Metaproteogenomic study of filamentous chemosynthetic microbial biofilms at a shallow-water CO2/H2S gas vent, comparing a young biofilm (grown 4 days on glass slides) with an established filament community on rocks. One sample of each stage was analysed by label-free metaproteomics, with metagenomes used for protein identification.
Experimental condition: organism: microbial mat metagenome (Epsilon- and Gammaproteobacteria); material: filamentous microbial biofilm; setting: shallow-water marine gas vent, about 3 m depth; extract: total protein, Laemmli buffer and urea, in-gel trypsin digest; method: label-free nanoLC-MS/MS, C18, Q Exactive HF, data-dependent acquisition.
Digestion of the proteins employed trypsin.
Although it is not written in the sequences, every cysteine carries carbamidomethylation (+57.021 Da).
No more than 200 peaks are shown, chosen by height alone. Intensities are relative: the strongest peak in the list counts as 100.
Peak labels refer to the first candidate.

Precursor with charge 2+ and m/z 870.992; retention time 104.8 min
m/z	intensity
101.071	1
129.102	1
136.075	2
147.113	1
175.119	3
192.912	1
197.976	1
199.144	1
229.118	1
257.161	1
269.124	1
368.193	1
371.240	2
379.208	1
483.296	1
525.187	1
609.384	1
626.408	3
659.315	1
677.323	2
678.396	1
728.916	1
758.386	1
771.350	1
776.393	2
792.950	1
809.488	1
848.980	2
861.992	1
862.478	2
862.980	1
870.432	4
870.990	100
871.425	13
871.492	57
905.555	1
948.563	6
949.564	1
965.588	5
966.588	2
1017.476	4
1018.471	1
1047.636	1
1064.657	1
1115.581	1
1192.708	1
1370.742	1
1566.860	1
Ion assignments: 175.12 y1 +R, 371.24 y3 +PV, 626.41 y5 +VR, 965.59 y8 +PIE, 483.30 y8++, 1064.66 y9 +V, 1192.71 y10 +Q, 678.40 y11++ +Y, 728.92 y12++ +T, 792.95 y14++ +GA, 677.32 b7, 776.39 b8 +V, 1115.58 b11 +PIE, 1370.74 b13 +VR, 1566.86 b15 +PV, 257.16 y2-NH3, 609.38 y5-NH3, 948.56 y8-NH3, 1047.64 y9-NH3, 368.19 b5-H2O, 659.32 b7-H2O, 758.39 b8-H2O, 129.10 a2, 861.99 p-H2O++, 862.48 p-NH3++, 870.99 p++, 229.12 internal-EV, 101.07 Q immonium, 136.08 Y immonium, 862.98 p-NH3++ iso1, 871.49 p++ iso1, 949.56 y8-NH3 iso1, 966.59 y8 iso1
ID: VGGATYQVPIEVRPVR
Confidence in the match: confident, 99%
Competing matches: none
Mods: none | Formula: C78H129N23O22 | Calculated mass: 1739.9683 Da | Backbone bonds with an ion: 9 of 15 | Precursor neutral mass: 1739.969 Da | Order not shown by the fragments: V1-G2, G3-A4, P9-E11, V12-R13, P14-V15